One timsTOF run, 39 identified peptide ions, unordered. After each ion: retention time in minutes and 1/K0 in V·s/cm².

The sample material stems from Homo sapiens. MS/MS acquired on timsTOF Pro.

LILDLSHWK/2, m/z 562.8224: 64.6 min, 1/K0 0.919
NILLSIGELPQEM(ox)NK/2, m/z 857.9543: 74.0 min, 1/K0 1.088
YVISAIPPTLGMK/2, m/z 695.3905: 72.1 min, 1/K0 0.990
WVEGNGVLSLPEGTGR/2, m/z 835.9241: 68.3 min, 1/K0 1.032
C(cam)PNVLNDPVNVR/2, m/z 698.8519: 48.4 min, 1/K0 0.967
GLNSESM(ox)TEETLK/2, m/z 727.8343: 30.5 min, 1/K0 0.970
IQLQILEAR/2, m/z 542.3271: 60.8 min, 1/K0 0.894
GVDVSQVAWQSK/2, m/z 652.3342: 47.1 min, 1/K0 0.942
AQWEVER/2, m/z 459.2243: 29.4 min, 1/K0 0.807
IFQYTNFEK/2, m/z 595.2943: 50.1 min, 1/K0 0.925
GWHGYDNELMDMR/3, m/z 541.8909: 54.3 min, 1/K0 0.785
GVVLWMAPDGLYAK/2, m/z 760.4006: 82.2 min, 1/K0 0.997
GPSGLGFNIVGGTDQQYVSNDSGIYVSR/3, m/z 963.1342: 78.7 min, 1/K0 1.056
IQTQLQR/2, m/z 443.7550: 21.5 min, 1/K0 0.794
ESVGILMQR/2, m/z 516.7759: 45.7 min, 1/K0 0.850
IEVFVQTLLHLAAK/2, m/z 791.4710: 90.4 min, 1/K0 1.089
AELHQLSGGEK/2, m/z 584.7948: 17.8 min, 1/K0 0.895
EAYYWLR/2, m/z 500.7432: 53.6 min, 1/K0 0.840
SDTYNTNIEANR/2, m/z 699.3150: 28.8 min, 1/K0 0.962
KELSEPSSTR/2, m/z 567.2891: 11.2 min, 1/K0 0.880
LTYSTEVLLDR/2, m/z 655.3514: 58.5 min, 1/K0 0.978
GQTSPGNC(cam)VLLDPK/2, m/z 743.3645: 43.2 min, 1/K0 1.021
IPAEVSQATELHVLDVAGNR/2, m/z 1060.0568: 65.6 min, 1/K0 1.257
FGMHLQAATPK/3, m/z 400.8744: 37.3 min, 1/K0 0.778
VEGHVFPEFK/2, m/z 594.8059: 43.4 min, 1/K0 0.925
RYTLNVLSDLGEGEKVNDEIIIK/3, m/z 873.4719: 75.8 min, 1/K0 1.047
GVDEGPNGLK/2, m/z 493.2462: 24.5 min, 1/K0 0.807
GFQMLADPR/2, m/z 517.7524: 48.7 min, 1/K0 0.865
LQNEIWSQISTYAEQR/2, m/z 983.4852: 77.3 min, 1/K0 1.151
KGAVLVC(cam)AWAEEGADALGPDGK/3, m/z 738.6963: 67.6 min, 1/K0 0.997
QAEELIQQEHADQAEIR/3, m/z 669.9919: 40.7 min, 1/K0 0.925
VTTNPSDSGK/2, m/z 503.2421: 3.9 min, 1/K0 0.835
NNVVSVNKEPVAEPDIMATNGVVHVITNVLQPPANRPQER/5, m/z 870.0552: 86.1 min, 1/K0 1.043
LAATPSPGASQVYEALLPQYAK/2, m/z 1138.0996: 79.4 min, 1/K0 1.263
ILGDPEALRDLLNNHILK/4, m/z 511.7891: 84.2 min, 1/K0 0.812
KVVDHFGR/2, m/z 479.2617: 11.4 min, 1/K0 0.813
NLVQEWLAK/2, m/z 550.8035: 67.2 min, 1/K0 0.880
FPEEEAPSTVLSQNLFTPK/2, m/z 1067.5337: 80.3 min, 1/K0 1.194
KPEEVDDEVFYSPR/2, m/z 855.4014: 44.3 min, 1/K0 1.088